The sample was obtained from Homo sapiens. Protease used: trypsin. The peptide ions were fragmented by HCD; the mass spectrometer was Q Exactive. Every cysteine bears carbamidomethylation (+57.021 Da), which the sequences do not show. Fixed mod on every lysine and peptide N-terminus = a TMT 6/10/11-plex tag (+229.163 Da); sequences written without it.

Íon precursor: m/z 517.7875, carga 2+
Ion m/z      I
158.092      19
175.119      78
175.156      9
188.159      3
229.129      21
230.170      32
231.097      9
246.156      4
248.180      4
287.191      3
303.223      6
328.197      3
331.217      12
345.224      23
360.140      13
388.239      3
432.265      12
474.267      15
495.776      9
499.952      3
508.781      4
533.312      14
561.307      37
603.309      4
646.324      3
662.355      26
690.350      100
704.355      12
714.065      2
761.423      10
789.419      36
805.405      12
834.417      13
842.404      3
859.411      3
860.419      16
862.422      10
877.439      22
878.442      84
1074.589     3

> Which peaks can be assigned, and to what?
y1+ 175.12
y2+ 246.16
y3+ 345.22
y4+ 474.27
y5+ 603.31
y6+ 704.36
b1+ 331.22
b2+ 432.27
b3+ 561.31
b4+ 690.35
b5+ 789.42
y1-NH3+ 158.09
y2-NH3+ 229.13
y3-NH3+ 328.20
a1+ 303.22
a3+ 533.31
a4+ 662.36
a5+ 761.42
precursor-H2O++ 508.78
TE internal 231.10
TEE internal 360.14
intact tag 230.17

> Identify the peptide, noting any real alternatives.
TTEEVAR
Conf.: 99%